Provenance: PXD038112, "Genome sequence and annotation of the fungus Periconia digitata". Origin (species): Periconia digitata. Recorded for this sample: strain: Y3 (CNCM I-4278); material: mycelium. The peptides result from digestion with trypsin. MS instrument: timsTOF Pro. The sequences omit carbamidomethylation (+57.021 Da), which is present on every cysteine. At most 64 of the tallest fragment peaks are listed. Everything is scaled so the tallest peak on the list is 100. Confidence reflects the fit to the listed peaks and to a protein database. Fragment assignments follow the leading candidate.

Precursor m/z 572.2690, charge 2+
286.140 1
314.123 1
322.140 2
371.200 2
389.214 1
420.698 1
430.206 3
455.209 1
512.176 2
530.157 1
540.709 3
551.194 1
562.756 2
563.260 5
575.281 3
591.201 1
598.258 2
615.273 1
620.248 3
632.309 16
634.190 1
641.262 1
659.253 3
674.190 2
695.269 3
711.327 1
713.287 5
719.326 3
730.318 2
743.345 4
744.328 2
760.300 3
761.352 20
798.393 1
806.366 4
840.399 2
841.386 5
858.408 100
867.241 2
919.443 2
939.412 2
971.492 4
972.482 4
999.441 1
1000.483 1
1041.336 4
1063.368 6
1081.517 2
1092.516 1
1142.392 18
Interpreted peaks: 389.214 y3 +QNK, 632.309 y5 +GW, 761.352 y6 +E, 858.408 y7 +P, 971.492 y8 +L, 286.140 b3 +GDL, 371.200 y3-H2O, 743.345 y6-H2O, 744.328 y6-NH3, 840.399 y7-H2O, 841.386 y7-NH3, 420.698 y7-H2O^2+, 563.260 precursor-H2O^2+, 455.209 DLPE internal, 598.258 PEGWQ internal
Matches:
1. GDLPEGWQNK	confident, 99%
Modified residues: none; Formula: C50H74N14O17; Share of listed intensity explained: 64%; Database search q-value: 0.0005; From protein: Transketolase (PDIGIT_LOCUS14142, A0A9W4XQW2); Residues: 336-345; Measured neutral mass: 1142.523 Da; Residues whose order the peaks leave open: G1-D2, G6-W7, Q8-K10